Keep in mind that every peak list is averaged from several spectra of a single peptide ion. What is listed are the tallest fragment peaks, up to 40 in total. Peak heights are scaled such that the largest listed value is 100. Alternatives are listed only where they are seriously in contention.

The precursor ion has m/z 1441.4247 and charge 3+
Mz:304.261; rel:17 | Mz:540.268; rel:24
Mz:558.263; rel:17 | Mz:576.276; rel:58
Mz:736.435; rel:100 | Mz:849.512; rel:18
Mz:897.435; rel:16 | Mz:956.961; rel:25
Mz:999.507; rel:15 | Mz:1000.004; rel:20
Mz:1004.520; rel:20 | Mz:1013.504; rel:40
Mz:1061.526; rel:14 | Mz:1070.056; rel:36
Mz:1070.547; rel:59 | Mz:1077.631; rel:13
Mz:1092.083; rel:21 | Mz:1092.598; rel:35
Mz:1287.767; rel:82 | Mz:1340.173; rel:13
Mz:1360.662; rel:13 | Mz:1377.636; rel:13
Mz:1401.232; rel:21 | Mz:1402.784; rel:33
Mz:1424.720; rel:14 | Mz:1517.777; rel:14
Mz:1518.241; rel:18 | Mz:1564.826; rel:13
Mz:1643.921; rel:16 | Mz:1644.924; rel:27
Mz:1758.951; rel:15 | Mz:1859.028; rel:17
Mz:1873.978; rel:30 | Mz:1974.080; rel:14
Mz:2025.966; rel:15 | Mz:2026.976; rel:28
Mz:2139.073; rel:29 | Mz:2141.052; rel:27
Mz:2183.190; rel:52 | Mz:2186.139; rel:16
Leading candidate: NFGKEPALFAGLDHATGDAIIPIDVDLQ(deam)DPIEVIPHLIEK
Chance of being right: 90%
Not ruled out: nothing close
Modified residues: deamidation on Q28; Theoretical neutral mass: 4321.2522 Da; Intensity explained: 72%; Order taken from the database: N1-E5, P6-F9, A10-D13, H14-A19, P22-I23, V25-D26, L27-Q28, P30-I31, E32-V33, P35-K40
Annotated peaks:
- y6, 736.435
- y7, 849.512
- y9, 1077.631
- y11, 1287.767
- y12, 1402.784
- y14, 1644.924
- y16, 1859.028
- y17, 1974.080
- y19^2+, 1092.598
- y35^2+, 1873.978
- b5, 576.276
- b9, 1004.520
- b13, 1360.662
- b19^2+, 956.961
- b20, 2025.966
- b20^2+, 1013.504
- b21, 2139.073
- b21^2+, 1070.056
- b29^2+, 1518.241
- b5-H2O, 558.263
- b21-NH3^2+, 1061.526
- int. PIDVD, 540.268
- b21^2+ M+1, 1070.547
- b20 M+1, 2026.976

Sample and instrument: Derived from Escherichia coli. Fragmentation was done with HCD.